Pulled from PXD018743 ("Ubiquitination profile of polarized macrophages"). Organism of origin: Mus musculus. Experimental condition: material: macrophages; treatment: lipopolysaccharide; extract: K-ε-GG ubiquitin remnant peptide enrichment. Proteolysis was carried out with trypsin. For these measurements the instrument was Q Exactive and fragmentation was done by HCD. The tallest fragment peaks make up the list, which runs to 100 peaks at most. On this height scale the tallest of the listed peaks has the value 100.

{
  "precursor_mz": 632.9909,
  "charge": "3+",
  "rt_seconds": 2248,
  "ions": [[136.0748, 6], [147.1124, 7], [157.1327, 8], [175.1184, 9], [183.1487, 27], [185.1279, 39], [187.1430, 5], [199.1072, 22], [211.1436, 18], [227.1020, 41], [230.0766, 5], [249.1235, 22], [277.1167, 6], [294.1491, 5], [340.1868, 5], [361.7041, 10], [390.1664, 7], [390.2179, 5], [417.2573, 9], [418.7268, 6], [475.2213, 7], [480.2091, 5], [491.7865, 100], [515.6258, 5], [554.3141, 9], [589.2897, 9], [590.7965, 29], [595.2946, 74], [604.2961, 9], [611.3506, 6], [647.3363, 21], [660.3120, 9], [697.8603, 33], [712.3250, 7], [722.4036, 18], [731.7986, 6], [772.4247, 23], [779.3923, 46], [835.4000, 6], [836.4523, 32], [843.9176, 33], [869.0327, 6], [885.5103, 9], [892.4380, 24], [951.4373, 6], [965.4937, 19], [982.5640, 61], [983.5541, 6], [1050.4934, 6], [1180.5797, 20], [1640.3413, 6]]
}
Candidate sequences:
  LPEYTLSQEGGPAHK[GG]R	0.99
Error: +1.0 ppm | Intensity explained: 59% | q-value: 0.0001 | Measured neutral mass: 1895.951 Da
What each peak is: 136.0748 [immonium Y]; 175.1184 [y1]; 183.1487 [a2]; 199.1072 [int. PE-CO]; 211.1436 [b2]; 227.1020 [int. PE]; 340.1868 [b3]; 361.7041 [y5++]; 390.1664 [int. PEY]; 390.2179 [y6++]; 417.2573 [y2]; 418.7268 [y7++]; 554.3141 [y3]; 590.7965 [y10++]; 595.2946 [y15+++]; 604.2961 [b5]; 647.3363 [y11++]; 697.8603 [y12++]; 722.4036 [y5]; 779.3923 [y13++]; 835.4000 [y14-NH3++]; 836.4523 [y7]; 843.9176 [y14++]; 892.4380 [y15++]; 965.4937 [y8]; 1180.5797 [y10]